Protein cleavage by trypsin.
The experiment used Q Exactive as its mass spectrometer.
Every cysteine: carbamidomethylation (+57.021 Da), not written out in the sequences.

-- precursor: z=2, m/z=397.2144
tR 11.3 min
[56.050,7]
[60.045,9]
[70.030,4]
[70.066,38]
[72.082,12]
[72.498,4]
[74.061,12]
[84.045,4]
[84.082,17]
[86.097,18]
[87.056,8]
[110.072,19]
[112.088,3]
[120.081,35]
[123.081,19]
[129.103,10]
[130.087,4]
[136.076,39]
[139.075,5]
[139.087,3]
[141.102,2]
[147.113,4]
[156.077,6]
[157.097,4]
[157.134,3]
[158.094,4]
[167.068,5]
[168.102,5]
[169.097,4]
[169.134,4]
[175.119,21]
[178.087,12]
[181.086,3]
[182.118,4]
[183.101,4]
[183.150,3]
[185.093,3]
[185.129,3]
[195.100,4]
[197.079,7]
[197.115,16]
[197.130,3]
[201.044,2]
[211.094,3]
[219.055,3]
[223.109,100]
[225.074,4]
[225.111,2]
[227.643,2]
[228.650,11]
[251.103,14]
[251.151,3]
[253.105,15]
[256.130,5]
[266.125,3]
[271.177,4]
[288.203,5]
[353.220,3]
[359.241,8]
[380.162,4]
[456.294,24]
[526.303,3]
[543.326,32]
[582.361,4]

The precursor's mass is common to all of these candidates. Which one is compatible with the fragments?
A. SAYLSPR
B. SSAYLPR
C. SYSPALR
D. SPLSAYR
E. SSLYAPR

C
Matched b and y ion counts: 1 for A, 1 for B, 7 for C, 2 for D and 1 for E.

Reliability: firm, 98%
Annotation:
y1: 175.119
y2: 288.203
y3: 359.241
y4: 456.294
y4²⁺: 228.650
y5: 543.326
b2: 251.103
y1-NH3: 158.094
y2-NH3: 271.177
y5-NH3: 526.303
a1: 60.045
a2: 223.109
PA-CO internal: 141.102
SP-CO internal: 157.097
AL-CO internal: 157.134
PA internal: 169.097
SP internal: 185.093
AL internal: 185.129
SPA internal: 256.130
imm(P): 70.066
imm(L/I): 86.097
imm(R-NH3): 112.088
imm(Y): 136.076